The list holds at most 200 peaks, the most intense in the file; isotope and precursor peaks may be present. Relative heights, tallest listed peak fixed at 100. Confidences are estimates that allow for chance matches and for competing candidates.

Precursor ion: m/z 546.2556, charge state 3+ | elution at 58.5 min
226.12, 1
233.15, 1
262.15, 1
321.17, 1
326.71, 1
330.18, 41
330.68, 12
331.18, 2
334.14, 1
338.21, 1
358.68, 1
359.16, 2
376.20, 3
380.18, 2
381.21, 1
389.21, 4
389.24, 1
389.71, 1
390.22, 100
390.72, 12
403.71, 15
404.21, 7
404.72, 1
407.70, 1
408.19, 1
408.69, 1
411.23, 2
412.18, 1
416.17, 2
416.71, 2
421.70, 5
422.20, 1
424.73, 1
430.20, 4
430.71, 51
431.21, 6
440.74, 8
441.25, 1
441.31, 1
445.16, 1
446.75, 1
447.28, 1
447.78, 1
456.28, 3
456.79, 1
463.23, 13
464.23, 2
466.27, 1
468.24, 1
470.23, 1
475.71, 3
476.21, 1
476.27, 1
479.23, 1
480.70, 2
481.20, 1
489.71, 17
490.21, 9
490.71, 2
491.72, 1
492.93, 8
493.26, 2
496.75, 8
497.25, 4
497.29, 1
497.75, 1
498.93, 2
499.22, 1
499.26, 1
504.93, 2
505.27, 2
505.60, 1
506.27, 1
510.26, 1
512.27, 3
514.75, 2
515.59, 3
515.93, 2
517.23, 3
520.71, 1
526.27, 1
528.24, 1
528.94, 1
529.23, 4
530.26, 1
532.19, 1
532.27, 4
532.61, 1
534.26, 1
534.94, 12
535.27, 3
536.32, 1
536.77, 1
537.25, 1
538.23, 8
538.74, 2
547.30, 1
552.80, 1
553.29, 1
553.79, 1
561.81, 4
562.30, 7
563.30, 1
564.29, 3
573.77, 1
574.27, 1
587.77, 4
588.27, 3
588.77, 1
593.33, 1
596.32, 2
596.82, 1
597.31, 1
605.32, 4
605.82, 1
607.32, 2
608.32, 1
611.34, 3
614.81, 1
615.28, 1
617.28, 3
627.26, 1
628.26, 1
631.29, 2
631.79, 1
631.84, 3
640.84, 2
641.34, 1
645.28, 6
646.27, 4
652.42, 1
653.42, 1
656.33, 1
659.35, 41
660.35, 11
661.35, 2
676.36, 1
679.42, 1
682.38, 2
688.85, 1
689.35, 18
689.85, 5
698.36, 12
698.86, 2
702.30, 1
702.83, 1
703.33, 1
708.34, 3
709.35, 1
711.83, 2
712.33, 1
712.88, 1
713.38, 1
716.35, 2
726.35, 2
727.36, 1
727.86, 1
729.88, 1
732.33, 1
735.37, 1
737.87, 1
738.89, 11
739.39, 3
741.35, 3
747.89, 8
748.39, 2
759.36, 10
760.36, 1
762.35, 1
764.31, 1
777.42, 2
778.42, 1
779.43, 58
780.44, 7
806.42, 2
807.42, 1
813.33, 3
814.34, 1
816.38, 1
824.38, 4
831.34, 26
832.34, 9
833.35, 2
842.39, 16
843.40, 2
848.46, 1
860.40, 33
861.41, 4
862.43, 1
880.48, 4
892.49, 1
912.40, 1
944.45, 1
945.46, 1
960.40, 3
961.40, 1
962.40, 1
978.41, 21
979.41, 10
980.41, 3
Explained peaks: y2 262.15; y3 376.20; y4 463.23; y5 562.30; y6 659.35; y6(2+) 330.18; y7 806.42; y7(2+) 403.71; y8(2+) 468.24; y9(2+) 496.75; y10(2+) 553.29; y13(2+) 711.83; b4 445.16; b5 532.19; b6 645.28; b7 702.30; b8 831.34; b9 978.41; y6-H2O(2+) 321.17; y13-H2O(2+) 702.83; b6-H2O 627.26; b8-H2O 813.33; b9-H2O 960.40; a6 617.28; GEF internal 334.14; y6(2+)+i 330.68; y6(2+)+2i 331.18; y7(2+)+i 404.21; y7(2+)+2i 404.72; y4+i 464.23; y9(2+)+i 497.25; y9(2+)+2i 497.75; y10(2+)+i 553.79; y5+i 563.30; b6+i 646.27; y6+i 660.35; y6+2i 661.35; y13-H2O(2+)+i 703.33; y13(2+)+i 712.33; y7+i 807.42; b8-H2O+i 814.34; b8+i 832.34; b8+2i 833.35; b9-H2O+i 961.40; b9-H2O+2i 962.40; b9+i 979.41; b9+2i 980.41
Proposed peptide: VDDDSLGEFPVSNSR
Confidence: 99%
Monoisotopic mass: 1635.7376 Da
Mass error: +4.5 ppm
Matched intensity: 32%
Cleavages seen: 11 of 14
From protein: Zinc finger protein ubi-d4 (Dpf2, Q61103)
Location: 138-152
Protein's organism: Mus musculus
Neutral mass: 1635.745 Da
Order not fixed by the main ion series: V1-D2, S14-R15

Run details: Species: Mus musculus. Sample conditions: strain: mouse embryonic stem cells; material: nuclear extract; treatment: DSSO cross-linking; extract: anti-ARID1A immunoprecipitation, high-pH reversed-phase fractionated. The sample was digested using trypsin. For these measurements the instrument was Orbitrap Fusion Lumos and fragmentation was done by CID.